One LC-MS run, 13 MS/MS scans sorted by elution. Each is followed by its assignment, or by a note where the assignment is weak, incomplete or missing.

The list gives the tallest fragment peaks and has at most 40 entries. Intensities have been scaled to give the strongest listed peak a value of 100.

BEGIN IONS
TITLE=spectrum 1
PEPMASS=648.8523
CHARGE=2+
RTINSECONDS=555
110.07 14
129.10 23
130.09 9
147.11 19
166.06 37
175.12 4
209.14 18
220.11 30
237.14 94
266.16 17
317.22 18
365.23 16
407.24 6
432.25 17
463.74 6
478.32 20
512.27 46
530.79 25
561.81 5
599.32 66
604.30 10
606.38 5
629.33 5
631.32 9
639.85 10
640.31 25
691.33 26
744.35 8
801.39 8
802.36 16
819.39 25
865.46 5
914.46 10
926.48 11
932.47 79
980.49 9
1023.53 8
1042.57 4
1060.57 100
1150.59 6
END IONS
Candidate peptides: {"VHKLQSGDDGLK": "99%"}
Elemental formula: C55H93N17O19; Calculated monoisotopic mass: 1295.6834 Da; Share of listed intensity explained: 76%; Neutral mass: 1295.690 Da
Fragment assignments:
y10+: 1060.57
b2+: 237.14
y9+: 932.47
y11++: 599.32
y7+: 691.33
y8+: 819.39
y10++: 530.79
y1-H2O+: 129.10
b4+: 478.32
y1+: 147.11
y3+: 317.22
a2+: 209.14
int HK: 266.16
y4+: 432.25
y8-NH3+: 802.36
b3+: 365.23
H immonium: 110.07
y9-H2O+: 914.46
p-H2O++: 639.85
y6+: 604.30
b9+: 980.49
y1-NH3+: 130.09
b11+: 1150.59
b8+: 865.46
b5+: 606.38
y10-H2O+: 1042.57

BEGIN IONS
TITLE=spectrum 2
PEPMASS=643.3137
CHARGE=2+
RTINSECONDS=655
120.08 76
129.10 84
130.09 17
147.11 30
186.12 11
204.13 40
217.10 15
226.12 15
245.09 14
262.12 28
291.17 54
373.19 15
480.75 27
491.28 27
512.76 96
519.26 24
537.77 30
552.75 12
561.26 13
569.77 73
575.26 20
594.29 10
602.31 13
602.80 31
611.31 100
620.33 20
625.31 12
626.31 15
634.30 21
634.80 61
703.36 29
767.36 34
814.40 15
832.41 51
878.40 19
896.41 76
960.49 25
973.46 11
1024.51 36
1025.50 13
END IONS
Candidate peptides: {"FNKEM(ox)ESLSGK": "99%"}
Elemental formula: C54H88N14O20S; Calculated monoisotopic mass: 1284.6020 Da; Share of listed intensity explained: 85%; Neutral mass: 1284.613 Da
Fragment assignments:
p-CH4SO++: 611.31
y9++: 512.76
y1-H2O+: 129.10
F immonium: 120.08
y8+: 896.41
y10++: 569.77
p-NH3++: 634.80
y3+: 291.17
y8-CH4SO+: 832.41
y2+: 204.13
y9+: 1024.51
y7+: 767.36
y1+: 147.11
y10-CH4SO++: 537.77
y7-CH4SO+: 703.36
b2+: 262.12
y5+: 491.28
y9-CH4SO++: 480.75
b4+: 519.26
p-H2O++: 634.30
y6+: 620.33
y8-H2O+: 878.40
y1-NH3+: 130.09
b3-NH3+: 373.19
b2-NH3+: 245.09
b10-H2O++: 561.26
y6-H2O+: 602.31
y2-H2O+: 186.12

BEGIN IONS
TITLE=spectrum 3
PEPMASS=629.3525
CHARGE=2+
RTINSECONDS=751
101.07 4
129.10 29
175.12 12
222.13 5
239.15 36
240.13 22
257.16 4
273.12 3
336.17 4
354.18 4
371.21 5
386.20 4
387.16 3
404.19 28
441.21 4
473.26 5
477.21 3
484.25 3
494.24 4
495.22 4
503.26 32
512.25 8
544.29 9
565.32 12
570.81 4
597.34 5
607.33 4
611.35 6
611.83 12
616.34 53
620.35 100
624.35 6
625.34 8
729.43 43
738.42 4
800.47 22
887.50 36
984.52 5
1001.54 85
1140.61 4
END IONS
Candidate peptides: {"QKNSAIIVGGDR": "99%"}
Elemental formula: C52H92N18O18; Calculated monoisotopic mass: 1256.6837 Da; Share of listed intensity explained: 84%; Neutral mass: 1256.690 Da
Fragment assignments:
p-H2O++: 620.35
y10+: 1001.54
y6+: 616.34
y7+: 729.43
y9+: 887.50
b2-H2O+: 239.15
y5+: 503.26
y4+: 404.19
b2-NH3+: 240.13
y8+: 800.47
y1+: 175.12
y11++: 565.32
b6-NH3+: 625.34
b5-NH3+: 512.25
b6-H2O+: 624.35
y10-NH3+: 984.52
b3+: 371.21
b7-NH3+: 738.42
b3-NH3+: 354.18
int NSAI: 386.20
a1+: 101.07
b4-NH3+: 441.21
b2+: 257.16
y2-NH3+: 273.12
y4-NH3+: 387.16

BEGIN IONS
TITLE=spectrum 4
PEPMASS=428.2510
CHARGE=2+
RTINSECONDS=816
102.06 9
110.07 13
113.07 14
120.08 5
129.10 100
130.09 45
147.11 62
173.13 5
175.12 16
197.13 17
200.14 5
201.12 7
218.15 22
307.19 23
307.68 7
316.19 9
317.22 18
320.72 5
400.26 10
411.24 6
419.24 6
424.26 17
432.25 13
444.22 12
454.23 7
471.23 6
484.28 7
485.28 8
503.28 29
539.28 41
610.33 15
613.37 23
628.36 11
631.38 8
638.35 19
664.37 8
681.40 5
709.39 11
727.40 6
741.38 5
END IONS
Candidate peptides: {"(pyro)-QLKADVAK": "99%"}
Elemental formula: C38H66N10O12; Calculated monoisotopic mass: 854.4862 Da; Share of listed intensity explained: 75%; Neutral mass: 854.487 Da
Fragment assignments:
y1-H2O+: 129.10
y1+: 147.11
y1-NH3+: 130.09
b5+: 539.28
y5+: 503.28
y6-H2O++: 307.19
y6-H2O+: 613.37
y2+: 218.15
b6+: 638.35
y3+: 317.22
b4+: 424.26
a2+: 197.13
y4+: 432.25
b7+: 709.39
y6++: 316.19
y6+: 631.38
y5-H2O+: 485.28
y6-NH3++: 307.68
y2-NH3+: 201.12
p-H2O++: 419.24
y2-H2O+: 200.14
a7+: 681.40

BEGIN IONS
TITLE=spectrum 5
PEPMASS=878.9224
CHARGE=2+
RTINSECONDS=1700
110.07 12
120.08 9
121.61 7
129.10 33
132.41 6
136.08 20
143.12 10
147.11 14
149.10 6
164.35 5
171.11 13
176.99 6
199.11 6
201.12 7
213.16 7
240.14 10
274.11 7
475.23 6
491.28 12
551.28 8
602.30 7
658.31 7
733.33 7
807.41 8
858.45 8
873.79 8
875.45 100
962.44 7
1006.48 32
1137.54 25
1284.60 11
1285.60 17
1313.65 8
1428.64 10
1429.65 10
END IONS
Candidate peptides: {"LGSAGSFMMPSEATTAAK": "90%"}
Elemental formula: C74H121N19O26S2; Calculated monoisotopic mass: 1755.8172 Da; Share of listed intensity explained: 67%; Neutral mass: 1755.830 Da
Fragment assignments:
y9+: 875.45
y1-H2O+: 129.10
y10+: 1006.48
y11+: 1137.54
y12+ iso1: 1285.60
y1+: 147.11
b2+: 171.11
y5+: 491.28
y12+: 1284.60
a2+: 143.12
b3-H2O+: 240.14
y14+: 1428.64
F immonium: 120.08
b7-H2O+: 602.30
y2-NH3+: 201.12
b8-H2O+: 733.33

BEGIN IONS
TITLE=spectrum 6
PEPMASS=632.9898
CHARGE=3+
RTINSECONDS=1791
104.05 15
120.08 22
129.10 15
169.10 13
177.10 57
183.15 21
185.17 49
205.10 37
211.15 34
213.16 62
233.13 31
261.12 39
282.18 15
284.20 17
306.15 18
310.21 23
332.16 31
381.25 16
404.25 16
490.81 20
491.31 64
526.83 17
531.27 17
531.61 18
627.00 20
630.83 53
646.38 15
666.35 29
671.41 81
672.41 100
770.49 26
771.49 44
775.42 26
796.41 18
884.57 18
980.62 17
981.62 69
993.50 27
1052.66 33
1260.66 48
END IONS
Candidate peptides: {"GFTPYAPGLSMEEIKEK": "99%"}
Elemental formula: C86H133N19O27S; Calculated monoisotopic mass: 1895.9339 Da; Share of listed intensity explained: 36%; Neutral mass: 1895.948 Da
Fragment assignments:
a2+: 177.10
y11++: 630.83
y11+: 1260.66
b2+: 205.10
int PYA: 332.16
y12++: 666.35
y8+: 993.50
y6+: 775.42
F immonium: 120.08
b3+: 306.15
y14+++ iso1: 531.61
y14++: 796.41
y14+++: 531.27
y3+: 404.25
M immonium: 104.05
y1-H2O+: 129.10
y5+: 646.38
Further peaks fit a co-eluting peptide: LVAPIVPAVASVK (2+, m/z 632.41): b2+ 213.16, b3+ 284.20, b4+ 381.25, y7+ 671.41, y8+ 770.49, y10+ 980.62

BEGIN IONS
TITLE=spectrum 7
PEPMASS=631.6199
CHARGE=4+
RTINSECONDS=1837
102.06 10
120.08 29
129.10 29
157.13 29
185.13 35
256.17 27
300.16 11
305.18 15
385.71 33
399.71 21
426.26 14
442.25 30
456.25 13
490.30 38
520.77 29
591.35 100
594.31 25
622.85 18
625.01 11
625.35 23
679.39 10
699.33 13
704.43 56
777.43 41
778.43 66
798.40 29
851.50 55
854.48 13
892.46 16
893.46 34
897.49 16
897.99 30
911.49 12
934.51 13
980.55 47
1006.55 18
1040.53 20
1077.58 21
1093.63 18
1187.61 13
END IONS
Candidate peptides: {"QLVEGDKVLAIIGPTSTGEGLAVKK": "60%", "other": "40%"}
Neutral mass: 2522.450 Da
Fragment assignments:
b7++: 385.71
y1-H2O+: 129.10
y13++: 622.85
y14++: 679.39
E immonium: 102.06
Further peaks fit a co-eluting peptide: PSEKEQVLEFLTGKTGK (3+, m/z 631.02): y3+ 305.18, y5+ 490.30, y6+ 591.35, b6+ 699.33, y7+ 704.43, b7+ 798.40, y8+ 851.50, b8+ 911.49, y9+ 980.55, b9+ 1040.53, y10+ 1093.63

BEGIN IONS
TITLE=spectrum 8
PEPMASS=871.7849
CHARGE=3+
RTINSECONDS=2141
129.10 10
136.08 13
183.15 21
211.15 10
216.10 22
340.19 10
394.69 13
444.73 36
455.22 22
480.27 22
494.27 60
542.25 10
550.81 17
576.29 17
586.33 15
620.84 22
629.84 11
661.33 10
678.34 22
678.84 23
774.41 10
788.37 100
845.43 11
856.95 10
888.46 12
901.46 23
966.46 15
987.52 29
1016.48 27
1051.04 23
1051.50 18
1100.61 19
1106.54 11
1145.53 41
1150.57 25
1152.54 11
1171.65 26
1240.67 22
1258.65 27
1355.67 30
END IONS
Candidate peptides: {"LAAMHHLNVLASPIEDLPDNWTR": "99%"}
Elemental formula: C116H181N33O34S; Calculated monoisotopic mass: 2612.3169 Da; Share of listed intensity explained: 75%; Neutral mass: 2612.333 Da
Fragment assignments:
y6+: 788.37
b9++: 494.27
y9+: 1145.53
b8++: 444.73
y11+: 1355.67
b9+: 987.52
y8+: 1016.48
b11+: 1171.65
y7+: 901.46
y11++ iso1: 678.84
y11++: 678.34
int PIED: 455.22
b12-H2O++: 620.84
b12-H2O+: 1240.67
int PI-CO: 183.15
b10+: 1100.61
y4+: 576.29
b10++: 550.81
b11++: 586.33
y6++: 394.69
b8+: 888.46
b12++: 629.84
b7+: 774.41
int PIE: 340.19
b6+: 661.33
int PI: 211.15
b16++: 856.95

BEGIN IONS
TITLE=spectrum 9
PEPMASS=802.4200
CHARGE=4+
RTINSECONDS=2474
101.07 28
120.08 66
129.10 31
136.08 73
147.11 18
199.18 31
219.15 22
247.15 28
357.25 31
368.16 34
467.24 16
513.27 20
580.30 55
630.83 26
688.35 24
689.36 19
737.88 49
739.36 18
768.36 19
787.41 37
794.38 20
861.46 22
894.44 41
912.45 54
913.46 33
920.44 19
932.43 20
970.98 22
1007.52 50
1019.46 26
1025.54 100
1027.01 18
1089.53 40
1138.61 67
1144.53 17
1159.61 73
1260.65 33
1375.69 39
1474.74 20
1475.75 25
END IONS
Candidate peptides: {"ETELRPADLIQGYFVVDTPDADFEKPIK": "90%"}
Elemental formula: C146H224N34O47; Calculated monoisotopic mass: 3205.6183 Da; Share of listed intensity explained: 78%; Neutral mass: 3205.651 Da
Fragment assignments:
b9+: 1025.54
Y immonium: 136.08
y10+: 1159.61
b10+: 1138.61
F immonium: 120.08
y10++: 580.30
b8+: 912.45
b9-H2O+: 1007.52
y13++: 737.88
b8-H2O+: 894.44
y12+: 1375.69
y14++: 787.41
int GYF: 368.16
y11+: 1260.65
y1-H2O+: 129.10
y3+: 357.25
Q immonium: 101.07
int FV: 247.15
y11++: 630.83
y13+ iso1: 1475.75
y12++: 688.35
int FV-CO: 219.15
y17++: 970.98
y13+: 1474.74
b9++: 513.27
y1+: 147.11
int GYFV: 467.24

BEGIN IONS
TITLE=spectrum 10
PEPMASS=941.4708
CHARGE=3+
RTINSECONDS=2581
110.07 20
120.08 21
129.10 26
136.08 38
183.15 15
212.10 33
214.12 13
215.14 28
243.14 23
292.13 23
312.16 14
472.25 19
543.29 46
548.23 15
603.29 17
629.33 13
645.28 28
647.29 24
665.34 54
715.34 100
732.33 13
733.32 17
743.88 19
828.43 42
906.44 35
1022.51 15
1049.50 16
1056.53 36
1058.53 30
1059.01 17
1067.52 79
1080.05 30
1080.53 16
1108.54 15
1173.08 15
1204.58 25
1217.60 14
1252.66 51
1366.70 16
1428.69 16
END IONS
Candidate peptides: {"M(ox)KEFLPPYASLYNPVDLIGDAPAER": "90%"}
Elemental formula: C129H196N30O39S; Calculated monoisotopic mass: 2821.3997 Da; Share of listed intensity explained: 46%; Neutral mass: 2821.391 Da
Fragment assignments:
y7+: 715.34
b5+: 665.34
y12+: 1252.66
y5+: 543.29
y8+: 828.43
Y immonium: 136.08
y10+: 1056.53
int NP: 212.10
F immonium: 120.08
y4+: 472.25
y13+: 1366.70
b8+: 1022.51
int PVD: 312.16
int PPYASL: 629.33

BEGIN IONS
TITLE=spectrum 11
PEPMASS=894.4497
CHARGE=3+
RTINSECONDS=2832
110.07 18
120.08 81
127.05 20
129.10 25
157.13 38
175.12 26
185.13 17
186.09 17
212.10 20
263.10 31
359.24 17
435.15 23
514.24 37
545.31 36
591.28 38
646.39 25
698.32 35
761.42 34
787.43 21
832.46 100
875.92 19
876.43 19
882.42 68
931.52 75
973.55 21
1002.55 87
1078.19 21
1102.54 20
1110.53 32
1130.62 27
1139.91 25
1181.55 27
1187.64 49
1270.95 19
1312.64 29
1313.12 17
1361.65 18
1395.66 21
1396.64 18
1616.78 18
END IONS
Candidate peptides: {"FSHPGNELPMAVDVGQAVADTLAVSR": "90%"}
Elemental formula: C116H185N33O38S; Calculated monoisotopic mass: 2680.3279 Da; Share of listed intensity explained: 68%; Neutral mass: 2680.327 Da
Fragment assignments:
y8+: 832.46
y10+: 1002.55
F immonium: 120.08
y9+: 931.52
b8+: 882.42
y12+: 1187.64
b11++: 591.28
int LA-CO: 157.13
int PMAVD: 514.24
b13++: 698.32
y7+: 761.42
b10+: 1110.53
y11+: 1130.62
b11+: 1181.55
y1+: 175.12
y6+: 646.39
b13+: 1395.66
b17++: 875.92
H immonium: 110.07
int LA: 185.13
int GQ: 186.09

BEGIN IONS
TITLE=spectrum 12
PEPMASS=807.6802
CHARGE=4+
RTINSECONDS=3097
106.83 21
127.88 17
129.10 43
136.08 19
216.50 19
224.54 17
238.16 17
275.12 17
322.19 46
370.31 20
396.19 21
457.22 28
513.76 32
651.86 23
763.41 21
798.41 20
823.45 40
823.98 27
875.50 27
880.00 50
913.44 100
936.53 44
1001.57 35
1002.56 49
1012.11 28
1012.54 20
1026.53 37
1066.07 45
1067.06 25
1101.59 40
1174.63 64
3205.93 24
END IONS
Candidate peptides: {"EGLREAAADLAEGADILMVKPAMPYLDVLR": "90%"}
Elemental formula: C142H235N37O44S2; Calculated monoisotopic mass: 3226.6730 Da; Share of listed intensity explained: 56%; Neutral mass: 3226.692 Da
Fragment assignments:
b9+: 913.44
y10+: 1174.63
y15++: 880.00
y19++: 1066.07
y14++: 823.45
y20++: 1101.59
b10+: 1026.53
y18++: 1001.57
b10++: 513.76
b9++: 457.22
y7+: 875.50
b21-H2O++: 1067.06
y11++: 651.86
b8+: 798.41
Y immonium: 136.08

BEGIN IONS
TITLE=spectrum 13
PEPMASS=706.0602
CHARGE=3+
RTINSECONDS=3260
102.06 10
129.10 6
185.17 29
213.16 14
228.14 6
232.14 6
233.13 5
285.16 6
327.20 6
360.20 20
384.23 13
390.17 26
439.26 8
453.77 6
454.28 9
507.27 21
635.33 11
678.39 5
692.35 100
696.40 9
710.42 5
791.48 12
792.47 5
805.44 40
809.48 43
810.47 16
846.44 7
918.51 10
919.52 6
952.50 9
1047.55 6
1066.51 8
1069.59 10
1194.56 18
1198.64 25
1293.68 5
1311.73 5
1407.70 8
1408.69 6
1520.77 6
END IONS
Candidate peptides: {"VPLLDGTLPYEILGQFGAGR": "95%"}
Elemental formula: C98H154N24O28; Calculated monoisotopic mass: 2115.1364 Da; Share of listed intensity explained: 65%; Neutral mass: 2115.159 Da
Fragment assignments:
y7+: 692.35
b8+: 809.48
y8+: 805.44
int PYE: 390.17
b11+: 1198.64
y5+: 507.27
y4+: 360.20
b8-H2O+: 791.48
y6+: 635.33
y9+: 918.51
E immonium: 102.06
b10+: 1069.59
b7+: 696.40
int PLLD: 439.26
y10+: 1047.55
y2+: 232.14
b7-H2O+: 678.39
b12+: 1311.73

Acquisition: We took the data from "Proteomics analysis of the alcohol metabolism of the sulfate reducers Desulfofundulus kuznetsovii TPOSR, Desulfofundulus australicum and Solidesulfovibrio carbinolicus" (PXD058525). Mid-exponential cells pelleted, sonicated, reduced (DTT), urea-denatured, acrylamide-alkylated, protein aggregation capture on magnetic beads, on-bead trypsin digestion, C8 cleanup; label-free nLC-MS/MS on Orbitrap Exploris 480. Recorded for this sample: material: cells; genotype: wild type; treatment: electron donor: methanol; dose: 20 mM; medium: sulfate basal medium with cobalt and vitamin B12; time: mid-exponential phase. The sample was digested using trypsin. Instrument: Orbitrap Exploris 480, HCD.